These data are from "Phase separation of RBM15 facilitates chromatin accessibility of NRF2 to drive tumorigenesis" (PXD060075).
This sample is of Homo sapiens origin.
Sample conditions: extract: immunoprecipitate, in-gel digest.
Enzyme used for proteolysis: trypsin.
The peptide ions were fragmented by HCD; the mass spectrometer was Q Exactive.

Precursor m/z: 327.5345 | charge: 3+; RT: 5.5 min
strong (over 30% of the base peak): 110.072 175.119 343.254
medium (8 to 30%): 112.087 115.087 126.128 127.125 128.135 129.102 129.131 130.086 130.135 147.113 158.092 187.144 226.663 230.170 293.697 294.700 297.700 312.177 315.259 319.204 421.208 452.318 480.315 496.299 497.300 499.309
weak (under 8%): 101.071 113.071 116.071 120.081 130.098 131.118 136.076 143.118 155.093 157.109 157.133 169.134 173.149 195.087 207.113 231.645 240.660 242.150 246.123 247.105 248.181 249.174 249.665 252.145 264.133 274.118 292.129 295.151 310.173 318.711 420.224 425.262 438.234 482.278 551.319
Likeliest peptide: KLQHDVLK
Confidence: 60%
Also possible: none of these, 40%
Peak identities:
| m/z | ion |
|---|---|
| 147.113 | y1 |
| 129.102 | y1-H2O |
| 130.086 | y1-NH3 |
| 101.071 | imm(Q) |
| 110.072 | imm(H) |